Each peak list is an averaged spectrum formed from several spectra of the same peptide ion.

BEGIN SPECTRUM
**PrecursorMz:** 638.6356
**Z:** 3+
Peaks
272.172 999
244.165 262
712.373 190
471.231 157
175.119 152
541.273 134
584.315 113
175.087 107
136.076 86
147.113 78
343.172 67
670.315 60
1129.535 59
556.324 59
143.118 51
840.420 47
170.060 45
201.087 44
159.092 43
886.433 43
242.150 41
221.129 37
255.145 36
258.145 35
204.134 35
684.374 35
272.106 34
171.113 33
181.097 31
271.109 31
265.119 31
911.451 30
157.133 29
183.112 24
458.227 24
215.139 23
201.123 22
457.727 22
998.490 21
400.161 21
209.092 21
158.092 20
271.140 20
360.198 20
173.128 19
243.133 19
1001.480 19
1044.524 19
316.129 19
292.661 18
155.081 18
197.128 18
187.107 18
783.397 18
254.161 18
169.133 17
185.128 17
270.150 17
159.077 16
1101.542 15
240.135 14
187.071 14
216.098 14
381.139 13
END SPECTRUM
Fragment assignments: internal GI-CO at 143.118, internal PG at 155.081, y1-NH3 at 158.092, internal SA at 159.077, immonium W at 159.092, internal GI at 171.113, y1 at 175.119, internal AD at 187.071, internal IE-CO at 215.139, internal SAG at 216.098, internal AGI at 242.150, internal IE at 243.133, y2-H2O at 254.161, y2-NH3 at 255.145, y5++ at 271.140, y2 at 272.172, b3 at 343.172, b4 at 471.231, y5 at 541.273, y6 at 670.315, y7 at 783.397, y8 at 840.420, y9 at 911.451, y10 at 998.490
Peptide: RADQMQWSAGIEPGDPR 99%
Elemental formula: C80H124N26O27S
Monoisotopic mass: 1912.8850 Da

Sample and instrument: Sample organism: Escherichia coli. Tandem mass spectra were obtained by HCD.